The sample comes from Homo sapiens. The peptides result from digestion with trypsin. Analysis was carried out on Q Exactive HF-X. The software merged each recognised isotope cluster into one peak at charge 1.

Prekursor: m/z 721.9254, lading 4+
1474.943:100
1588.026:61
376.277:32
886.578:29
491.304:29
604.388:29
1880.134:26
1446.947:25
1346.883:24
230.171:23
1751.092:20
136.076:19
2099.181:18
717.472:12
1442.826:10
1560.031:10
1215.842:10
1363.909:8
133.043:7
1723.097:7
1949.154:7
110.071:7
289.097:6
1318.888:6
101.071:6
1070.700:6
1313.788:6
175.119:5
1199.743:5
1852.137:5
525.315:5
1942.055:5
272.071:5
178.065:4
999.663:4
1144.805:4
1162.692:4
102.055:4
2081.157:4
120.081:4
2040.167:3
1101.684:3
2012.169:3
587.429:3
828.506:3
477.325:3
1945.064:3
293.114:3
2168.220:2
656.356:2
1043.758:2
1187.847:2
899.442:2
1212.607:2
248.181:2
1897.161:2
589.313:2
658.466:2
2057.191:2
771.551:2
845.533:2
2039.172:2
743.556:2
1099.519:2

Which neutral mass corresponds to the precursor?
Applying (m/z − 1.00728) × 4 yields 2883.672 Da.

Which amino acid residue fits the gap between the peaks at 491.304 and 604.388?
It works out to 113.084, which fits leucine or isoleucine (L/I) (residue mass 113.084).

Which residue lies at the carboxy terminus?
K (lysine).

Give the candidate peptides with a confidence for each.
[+229.1629]-K[+229.1629]K[+229.1629]VTAMQLYEC[+57.0215]QLIDK[+229.1629]
Est. probability: 99%
Alternative assignments: nothing close

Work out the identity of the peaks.
101.071 = imm Q, 102.055 = imm E, 133.043 = imm C(cam), 136.076 = imm Y, 230.171 = tag ion, 289.097 = int(C[+57.0215]Q), 293.114 = int(YE), 376.277 = y1, 491.304 = y2, 587.429 = b1, 604.388 = y3, 717.472 = y4, 828.506 = y5-17, 845.533 = y5, 1043.758 = b3, 1144.805 = b4, 1187.847 = a5, 1215.842 = b5, 1318.888 = a6, 1346.883 = b6, 1446.947 = a7, 1474.943 = b7, 1560.031 = a8, 1588.026 = b8, 1723.097 = a9, 1751.092 = b9, 1852.137 = a10, 1880.134 = b10, 2012.169 = a11, 2040.167 = b11, 2168.220 = b12

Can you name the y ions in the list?
y1, y2, y3, y4 and y5.

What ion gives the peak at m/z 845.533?
m/z 845.533 is y5: the last 5 residues (QLIDK), charge 1+.